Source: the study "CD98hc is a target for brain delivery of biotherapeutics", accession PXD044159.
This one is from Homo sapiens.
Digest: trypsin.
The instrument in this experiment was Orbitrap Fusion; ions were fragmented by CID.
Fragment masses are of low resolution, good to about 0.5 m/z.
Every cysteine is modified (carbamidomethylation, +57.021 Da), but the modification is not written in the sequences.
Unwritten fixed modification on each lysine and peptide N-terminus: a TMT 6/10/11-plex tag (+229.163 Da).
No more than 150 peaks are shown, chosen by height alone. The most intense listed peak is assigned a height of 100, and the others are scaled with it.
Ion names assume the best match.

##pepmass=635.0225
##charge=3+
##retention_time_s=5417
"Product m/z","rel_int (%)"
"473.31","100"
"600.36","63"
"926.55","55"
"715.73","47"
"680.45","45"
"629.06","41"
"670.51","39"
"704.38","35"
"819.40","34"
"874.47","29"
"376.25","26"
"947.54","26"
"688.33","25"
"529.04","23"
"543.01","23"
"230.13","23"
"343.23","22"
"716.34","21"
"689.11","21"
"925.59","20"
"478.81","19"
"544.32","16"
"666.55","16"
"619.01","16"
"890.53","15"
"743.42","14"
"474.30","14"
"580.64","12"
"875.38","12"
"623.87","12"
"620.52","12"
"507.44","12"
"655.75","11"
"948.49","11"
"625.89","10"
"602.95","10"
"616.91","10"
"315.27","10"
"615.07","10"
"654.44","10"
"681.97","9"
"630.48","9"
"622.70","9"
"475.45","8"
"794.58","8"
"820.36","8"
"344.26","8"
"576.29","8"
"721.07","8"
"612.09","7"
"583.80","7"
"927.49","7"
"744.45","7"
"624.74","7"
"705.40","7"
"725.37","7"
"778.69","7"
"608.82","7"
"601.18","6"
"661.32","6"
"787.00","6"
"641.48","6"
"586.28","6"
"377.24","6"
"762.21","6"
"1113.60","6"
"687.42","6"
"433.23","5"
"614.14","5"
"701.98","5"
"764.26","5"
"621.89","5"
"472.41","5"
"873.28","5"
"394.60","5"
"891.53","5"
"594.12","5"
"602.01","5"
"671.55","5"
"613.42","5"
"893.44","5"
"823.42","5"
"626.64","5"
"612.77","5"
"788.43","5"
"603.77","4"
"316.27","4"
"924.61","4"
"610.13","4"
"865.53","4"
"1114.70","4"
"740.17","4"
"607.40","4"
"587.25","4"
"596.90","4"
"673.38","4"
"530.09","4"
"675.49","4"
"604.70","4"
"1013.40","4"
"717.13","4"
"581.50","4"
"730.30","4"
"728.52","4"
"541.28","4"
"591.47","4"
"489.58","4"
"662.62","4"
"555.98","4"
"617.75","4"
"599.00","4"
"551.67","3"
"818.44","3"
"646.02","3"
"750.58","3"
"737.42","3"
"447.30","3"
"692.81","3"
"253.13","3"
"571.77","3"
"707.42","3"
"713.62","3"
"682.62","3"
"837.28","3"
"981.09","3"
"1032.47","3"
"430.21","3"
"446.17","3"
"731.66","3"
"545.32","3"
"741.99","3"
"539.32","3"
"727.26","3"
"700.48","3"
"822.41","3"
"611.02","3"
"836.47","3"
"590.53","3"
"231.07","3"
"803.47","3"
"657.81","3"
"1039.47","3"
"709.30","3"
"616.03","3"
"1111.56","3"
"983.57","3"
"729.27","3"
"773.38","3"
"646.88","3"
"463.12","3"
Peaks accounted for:
y1+: 376.25
y2+: 473.31
y3+: 544.32
y4+: 704.38
y5+: 819.40
y6++: 478.81
y7+: 1013.40
y7++: 507.44
y8++: 580.64
y10++: 688.33
b2+: 430.21
b4+: 630.48
b5+: 743.42
b6+: 890.53
b7+: 947.54
b8++: 543.01
b9++: 600.36
b10++: 680.45
b11++: 715.73
p-H2O+++: 629.06
y1+ 13C: 377.24
y3+ 13C: 545.32
y4+ 13C: 705.40
b5+ 13C: 744.45
y5+ 13C: 820.36
b6+ 13C: 891.53
b7+ 13C: 948.49
What it could be:
  TVVTIFGHDCAPK (prob. 0.99)
Molecular formula: C80[13C]8H141N19[15N]2O23S
Precursor error: +0.9 ppm
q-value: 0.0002
Protein: SH3 domain-binding protein 4 (SH3BP4, Q9P0V3)
Protein's organism: Homo sapiens
Observed mass: 1902.046 Da
Residues the ladder does not order: T1-V2